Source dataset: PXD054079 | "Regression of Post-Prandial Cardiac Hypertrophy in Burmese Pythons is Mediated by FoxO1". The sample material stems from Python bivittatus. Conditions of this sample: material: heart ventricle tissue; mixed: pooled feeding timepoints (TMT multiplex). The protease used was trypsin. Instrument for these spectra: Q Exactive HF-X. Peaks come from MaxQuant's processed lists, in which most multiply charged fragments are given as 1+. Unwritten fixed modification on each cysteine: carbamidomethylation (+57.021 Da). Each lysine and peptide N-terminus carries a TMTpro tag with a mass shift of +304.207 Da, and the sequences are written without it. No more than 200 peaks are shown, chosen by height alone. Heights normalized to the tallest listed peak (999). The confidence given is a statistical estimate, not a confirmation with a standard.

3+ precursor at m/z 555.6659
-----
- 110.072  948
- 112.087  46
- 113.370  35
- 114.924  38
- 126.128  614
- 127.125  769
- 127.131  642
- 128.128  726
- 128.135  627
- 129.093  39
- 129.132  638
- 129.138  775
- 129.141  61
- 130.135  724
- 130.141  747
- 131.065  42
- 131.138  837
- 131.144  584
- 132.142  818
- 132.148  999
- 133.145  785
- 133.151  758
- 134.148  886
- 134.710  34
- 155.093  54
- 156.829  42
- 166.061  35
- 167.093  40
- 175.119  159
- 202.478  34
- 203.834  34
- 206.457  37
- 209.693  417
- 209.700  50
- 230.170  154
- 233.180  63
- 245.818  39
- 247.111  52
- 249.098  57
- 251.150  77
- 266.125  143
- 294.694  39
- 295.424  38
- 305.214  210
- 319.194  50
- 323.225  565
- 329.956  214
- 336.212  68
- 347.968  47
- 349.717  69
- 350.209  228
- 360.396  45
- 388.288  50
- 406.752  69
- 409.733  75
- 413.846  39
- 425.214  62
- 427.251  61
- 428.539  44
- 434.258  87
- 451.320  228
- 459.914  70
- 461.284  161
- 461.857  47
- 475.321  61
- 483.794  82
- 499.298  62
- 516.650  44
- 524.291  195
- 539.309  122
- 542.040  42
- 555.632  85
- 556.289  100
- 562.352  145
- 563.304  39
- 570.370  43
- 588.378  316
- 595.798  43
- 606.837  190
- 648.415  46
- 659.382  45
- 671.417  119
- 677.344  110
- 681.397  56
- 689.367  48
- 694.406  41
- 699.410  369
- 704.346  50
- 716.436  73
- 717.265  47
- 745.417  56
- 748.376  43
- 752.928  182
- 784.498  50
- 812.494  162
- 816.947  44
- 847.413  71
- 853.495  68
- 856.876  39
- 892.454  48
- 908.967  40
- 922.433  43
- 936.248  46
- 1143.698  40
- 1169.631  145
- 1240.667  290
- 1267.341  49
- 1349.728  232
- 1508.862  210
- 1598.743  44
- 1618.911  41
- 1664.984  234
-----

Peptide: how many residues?
It has 9 residues.

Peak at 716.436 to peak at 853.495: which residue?
The spacing comes out at 137.059. That corresponds to histidine (H), residue mass 137.059.

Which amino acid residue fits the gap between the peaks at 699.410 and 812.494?
Subtraction gives 113.084, which matches the residue mass of leucine or isoleucine (L/I) (113.084).

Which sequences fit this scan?
GLSHLHQHK (confident)

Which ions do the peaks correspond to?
[(110.072, "Imm-H"), (126.128, "tag reporter"), (127.125, "tag reporter"), (127.131, "tag reporter"), (128.128, "tag reporter"), (128.135, "tag reporter"), (129.132, "tag reporter"), (129.138, "tag reporter"), (129.141, "tag reporter"), (130.135, "tag reporter"), (130.141, "tag reporter"), (131.138, "tag reporter"), (131.144, "tag reporter"), (132.142, "tag reporter"), (132.148, "tag reporter"), (133.145, "tag reporter"), (133.151, "tag reporter"), (134.148, "tag reporter"), (294.694, "y2++"), (305.214, "tag ion"), (350.209, "b4++"), (406.752, "b5++"), (427.251, "y4++"), (451.320, "y1"), (475.321, "b2"), (483.794, "y5++"), (539.309, "b7++"), (562.352, "b3"), (570.370, "y2-H2O"), (588.378, "y2"), (671.417, "a4"), (681.397, "b4-H2O"), (699.410, "b4"), (716.436, "y3"), (784.498, "a5"), (812.494, "b5"), (853.495, "y4"), (1664.984, "precursor")]

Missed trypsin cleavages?
Count: 0.